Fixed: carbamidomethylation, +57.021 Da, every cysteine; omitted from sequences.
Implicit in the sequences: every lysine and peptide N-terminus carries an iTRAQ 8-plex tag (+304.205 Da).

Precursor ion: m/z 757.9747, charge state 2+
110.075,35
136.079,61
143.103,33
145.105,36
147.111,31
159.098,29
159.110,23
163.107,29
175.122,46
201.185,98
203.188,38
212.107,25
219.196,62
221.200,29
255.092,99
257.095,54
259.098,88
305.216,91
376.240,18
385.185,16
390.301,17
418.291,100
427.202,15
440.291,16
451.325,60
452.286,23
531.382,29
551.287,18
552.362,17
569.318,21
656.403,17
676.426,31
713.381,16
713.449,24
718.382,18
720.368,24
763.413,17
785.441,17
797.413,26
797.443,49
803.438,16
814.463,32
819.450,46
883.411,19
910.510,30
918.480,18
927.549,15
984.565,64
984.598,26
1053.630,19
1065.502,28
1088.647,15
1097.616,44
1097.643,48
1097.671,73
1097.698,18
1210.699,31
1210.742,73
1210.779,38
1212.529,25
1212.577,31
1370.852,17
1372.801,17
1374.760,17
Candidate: IIGLTGPVTAIR - almost certain
Calculated monoisotopic mass: 1513.9499 Da | Precursor mass error: -9.9 ppm | Intensity explained: 18% | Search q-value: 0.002 | Observed mass: 1513.935 Da | Order taken from the database: T5-G6, P7-I11
Explained peaks: 175.122 y(1)+, 390.301 a(1)+, 418.291 b(1)+, 531.382 b(2)+, 656.403 y(6)+, 797.443 y(8)-NH3+, 814.463 y(8)+, 927.549 y(9)+, 984.598 y(10)+, 1097.671 y(11)+

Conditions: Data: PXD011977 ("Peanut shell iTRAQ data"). Sample: Arachis hypogaea. Experimental condition: run type: fraction series; material: shell; extract: high-pH reversed-phase peptide fraction; itraq channels: mixed treatment conditions. The peptides come from proteins digested with trypsin. Measurements were performed with TripleTOF 5600 as the instrument.